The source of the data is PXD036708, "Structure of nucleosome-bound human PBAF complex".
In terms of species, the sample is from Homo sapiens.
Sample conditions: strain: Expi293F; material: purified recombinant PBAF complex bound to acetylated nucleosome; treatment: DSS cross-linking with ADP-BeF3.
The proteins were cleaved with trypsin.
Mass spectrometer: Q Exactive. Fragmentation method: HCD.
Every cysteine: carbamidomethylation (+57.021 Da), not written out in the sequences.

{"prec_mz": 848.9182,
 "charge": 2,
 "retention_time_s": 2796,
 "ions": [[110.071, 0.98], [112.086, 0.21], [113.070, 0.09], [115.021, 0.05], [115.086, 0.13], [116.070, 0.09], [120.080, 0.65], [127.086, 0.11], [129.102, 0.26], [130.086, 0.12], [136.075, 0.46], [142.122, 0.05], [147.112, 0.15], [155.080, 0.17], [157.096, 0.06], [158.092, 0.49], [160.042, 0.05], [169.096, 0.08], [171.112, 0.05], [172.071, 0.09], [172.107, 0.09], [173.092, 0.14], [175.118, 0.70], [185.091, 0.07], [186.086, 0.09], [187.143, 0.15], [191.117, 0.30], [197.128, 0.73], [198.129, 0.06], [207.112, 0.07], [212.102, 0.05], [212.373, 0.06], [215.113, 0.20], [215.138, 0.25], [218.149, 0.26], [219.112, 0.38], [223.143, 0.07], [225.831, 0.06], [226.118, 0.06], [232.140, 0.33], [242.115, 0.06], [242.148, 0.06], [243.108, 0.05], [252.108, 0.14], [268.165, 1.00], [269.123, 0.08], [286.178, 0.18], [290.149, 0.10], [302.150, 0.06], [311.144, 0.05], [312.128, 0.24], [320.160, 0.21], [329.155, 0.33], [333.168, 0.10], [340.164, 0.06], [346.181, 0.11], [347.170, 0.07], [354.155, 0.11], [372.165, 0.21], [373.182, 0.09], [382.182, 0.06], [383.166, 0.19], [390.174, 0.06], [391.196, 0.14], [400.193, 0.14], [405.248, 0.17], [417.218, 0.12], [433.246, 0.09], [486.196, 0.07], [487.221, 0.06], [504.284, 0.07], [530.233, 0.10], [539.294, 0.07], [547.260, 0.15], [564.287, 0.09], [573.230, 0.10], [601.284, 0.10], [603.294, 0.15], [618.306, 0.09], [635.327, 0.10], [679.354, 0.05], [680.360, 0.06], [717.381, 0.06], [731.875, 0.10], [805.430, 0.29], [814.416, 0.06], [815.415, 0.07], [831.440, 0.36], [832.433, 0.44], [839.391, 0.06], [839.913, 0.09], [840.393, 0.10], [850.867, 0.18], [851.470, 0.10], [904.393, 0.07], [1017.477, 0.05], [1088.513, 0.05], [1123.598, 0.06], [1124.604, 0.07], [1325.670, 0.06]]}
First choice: AYHNSPAYLAYIN(+0.98)AK
ID confidence: 70%
Measured neutral mass: 1695.822 Da
Peaks accounted for: 110.071 -> imm(H), 129.102 -> y1-H2O+, 130.086 -> y1-NH3+, 136.075 -> imm(Y), 147.112 -> y1+, 207.112 -> a2+, 218.149 -> y2+, 354.155 -> b3-H2O+, 372.165 -> b3+, 680.360 -> y6+, 839.913 -> precursor-H2O++, 904.393 -> b8+, 1017.477 -> b9+, 1088.513 -> b10+, 1124.604 -> y10+, 1325.670 -> y12+